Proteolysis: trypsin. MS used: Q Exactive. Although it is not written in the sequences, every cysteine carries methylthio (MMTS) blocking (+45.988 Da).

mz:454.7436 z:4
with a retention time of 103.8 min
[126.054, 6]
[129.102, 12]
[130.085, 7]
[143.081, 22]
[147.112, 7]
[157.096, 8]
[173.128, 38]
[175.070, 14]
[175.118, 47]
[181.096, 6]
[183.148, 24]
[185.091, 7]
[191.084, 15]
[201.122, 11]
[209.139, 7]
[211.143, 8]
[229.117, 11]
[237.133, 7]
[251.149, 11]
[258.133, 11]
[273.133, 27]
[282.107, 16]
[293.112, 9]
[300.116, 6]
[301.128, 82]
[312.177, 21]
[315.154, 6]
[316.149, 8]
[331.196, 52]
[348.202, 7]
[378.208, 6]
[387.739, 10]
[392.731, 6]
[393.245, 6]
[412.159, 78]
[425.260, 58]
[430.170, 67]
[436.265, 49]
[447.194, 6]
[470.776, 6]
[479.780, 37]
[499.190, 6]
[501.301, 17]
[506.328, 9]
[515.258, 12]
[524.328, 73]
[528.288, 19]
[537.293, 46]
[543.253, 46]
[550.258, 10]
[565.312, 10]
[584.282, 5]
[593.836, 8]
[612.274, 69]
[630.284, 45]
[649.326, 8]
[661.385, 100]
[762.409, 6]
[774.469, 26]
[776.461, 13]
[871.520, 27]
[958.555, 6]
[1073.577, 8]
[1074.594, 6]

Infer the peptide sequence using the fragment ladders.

Since the precursor at m/z 454.7436 has charge 4+, its neutral mass is 1814.945 Da.

y series, read from the C-terminus, starting from water plus a proton (19.018):
y1 175.118: +156.100 = R
y2 312.177: +137.059 = H
y3 425.260: +113.083 = L/I
y4 524.328: +99.068 = V
y5 661.385: +137.057 = H
y6 774.469: +113.084 = L/I
y7 871.520: +97.051 = P
y8 958.555: +87.035 = S
y9 1073.577: +115.022 = D
Last y ion to whole peptide (MH+): 742.38 = an unassigned stretch

The b-ion series, read from the N-terminus, with a start of 1.007 (one proton):
b2 301.128: +300.121 = a gap (could be H + Y, or N + W, in either order)
b3 430.170: +129.042 = E
b4 543.253: +113.083 = L/I
b5 630.284: +87.031 = S

The complement of y 1073.577 lies 113.10 from b 630.284: L/I

Partial sequence: [gap 300.121]ELSLDSPLHVLHR. L = Leu or Ile.

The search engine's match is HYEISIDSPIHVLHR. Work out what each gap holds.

300.121 Da is HY, whose residues add up to 300.122.
Peptide mass: 1814.943 Da (calculated).

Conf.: 99%
Marked peaks: 157.096 = internal-SP-CO, 173.128 = internal-IS-CO, 175.118 = y1, 183.148 = internal-PI-CO, 185.091 = internal-SP, 201.122 = internal-IS, 209.139 = internal-HV-CO, 211.143 = internal-PI, 229.117 = internal-ID, 237.133 = internal-HV, 251.149 = internal-IH, 273.133 = a2, 282.107 = internal-DSP-H2O, 293.112 = internal-YE, 300.116 = internal-DSP, 301.128 = b2, 312.177 = y2, 316.149 = internal-SID, 331.196 = y5^2, 348.202 = internal-PIH, 387.739 = y6^2, 412.159 = b3-H2O, 425.260 = y3, 430.170 = b3, 436.265 = y7^2, 470.776 = y8-H2O^2, 479.780 = y8^2, 515.258 = a4, 524.328 = y4, 528.288 = y9-H2O^2, 537.293 = y9^2, 543.253 = b4, 593.836 = y10^2, 612.274 = b5-H2O, 630.284 = b5, 661.385 = y5, 774.469 = y6, 871.520 = y7, 958.555 = y8, 1073.577 = y9